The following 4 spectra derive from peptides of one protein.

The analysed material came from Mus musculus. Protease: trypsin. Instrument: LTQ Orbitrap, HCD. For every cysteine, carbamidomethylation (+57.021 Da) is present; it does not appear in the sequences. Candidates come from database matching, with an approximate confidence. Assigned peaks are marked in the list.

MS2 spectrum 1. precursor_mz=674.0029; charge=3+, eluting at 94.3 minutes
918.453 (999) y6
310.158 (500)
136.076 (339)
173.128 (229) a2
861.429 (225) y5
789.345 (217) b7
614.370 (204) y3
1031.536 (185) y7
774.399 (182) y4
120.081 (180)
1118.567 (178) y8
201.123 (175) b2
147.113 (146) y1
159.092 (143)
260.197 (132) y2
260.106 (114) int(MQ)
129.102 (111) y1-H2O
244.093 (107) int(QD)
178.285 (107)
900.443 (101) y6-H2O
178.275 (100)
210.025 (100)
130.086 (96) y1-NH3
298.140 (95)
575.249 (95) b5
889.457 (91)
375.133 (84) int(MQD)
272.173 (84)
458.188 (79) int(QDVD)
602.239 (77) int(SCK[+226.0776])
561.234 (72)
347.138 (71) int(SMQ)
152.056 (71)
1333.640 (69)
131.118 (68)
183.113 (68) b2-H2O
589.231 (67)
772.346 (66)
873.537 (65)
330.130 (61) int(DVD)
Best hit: ISMQDVDLSLGSCK[+226.0776]LK (very likely, 90%)

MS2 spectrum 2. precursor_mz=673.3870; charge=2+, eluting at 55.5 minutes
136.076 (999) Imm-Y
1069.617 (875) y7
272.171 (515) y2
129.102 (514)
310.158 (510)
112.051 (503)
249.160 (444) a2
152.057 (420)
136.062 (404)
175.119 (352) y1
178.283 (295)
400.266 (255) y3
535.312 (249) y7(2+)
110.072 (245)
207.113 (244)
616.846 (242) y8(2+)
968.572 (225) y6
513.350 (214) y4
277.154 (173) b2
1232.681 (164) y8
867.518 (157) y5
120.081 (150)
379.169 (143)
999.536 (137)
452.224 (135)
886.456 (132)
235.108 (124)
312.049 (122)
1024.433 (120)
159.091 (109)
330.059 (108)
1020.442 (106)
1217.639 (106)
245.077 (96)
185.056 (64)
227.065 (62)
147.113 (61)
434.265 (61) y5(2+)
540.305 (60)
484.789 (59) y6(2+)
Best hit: IYTTK[+226.0776]IKPR (very likely, 90%)

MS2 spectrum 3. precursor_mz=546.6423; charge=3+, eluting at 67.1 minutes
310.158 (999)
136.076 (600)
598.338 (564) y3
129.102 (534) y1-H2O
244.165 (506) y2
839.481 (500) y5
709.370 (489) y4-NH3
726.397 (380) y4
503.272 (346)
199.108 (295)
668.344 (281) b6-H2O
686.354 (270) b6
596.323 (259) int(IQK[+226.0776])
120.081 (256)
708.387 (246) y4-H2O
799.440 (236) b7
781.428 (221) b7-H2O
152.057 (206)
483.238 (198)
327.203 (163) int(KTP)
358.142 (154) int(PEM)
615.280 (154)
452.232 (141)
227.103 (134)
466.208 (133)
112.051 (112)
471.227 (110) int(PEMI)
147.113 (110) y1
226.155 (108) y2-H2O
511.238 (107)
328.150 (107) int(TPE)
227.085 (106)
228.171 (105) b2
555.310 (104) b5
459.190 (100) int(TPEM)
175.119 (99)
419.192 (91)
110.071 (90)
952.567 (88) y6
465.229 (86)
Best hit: VKTPEMIIQK[+226.0776]PK (very likely, 90%)

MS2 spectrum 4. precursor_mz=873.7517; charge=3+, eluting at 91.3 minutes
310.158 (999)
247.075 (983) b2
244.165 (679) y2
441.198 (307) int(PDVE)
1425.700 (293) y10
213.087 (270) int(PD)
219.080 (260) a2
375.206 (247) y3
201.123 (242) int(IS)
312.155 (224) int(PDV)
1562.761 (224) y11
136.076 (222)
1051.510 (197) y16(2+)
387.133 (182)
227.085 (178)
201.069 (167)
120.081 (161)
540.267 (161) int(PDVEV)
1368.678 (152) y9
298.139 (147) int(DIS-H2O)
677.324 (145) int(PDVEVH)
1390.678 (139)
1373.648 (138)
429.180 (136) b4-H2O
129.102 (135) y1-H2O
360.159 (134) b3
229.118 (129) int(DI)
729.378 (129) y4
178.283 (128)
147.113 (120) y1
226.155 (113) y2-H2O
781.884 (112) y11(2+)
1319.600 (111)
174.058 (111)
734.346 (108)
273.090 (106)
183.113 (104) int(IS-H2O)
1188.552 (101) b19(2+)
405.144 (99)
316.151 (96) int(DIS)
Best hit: MDISAPDVEVHGPEWNLK[+226.0776]MPK (very likely, 90%)

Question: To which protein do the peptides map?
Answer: AHNAK nucleoprotein (Ahnak, E9Q616).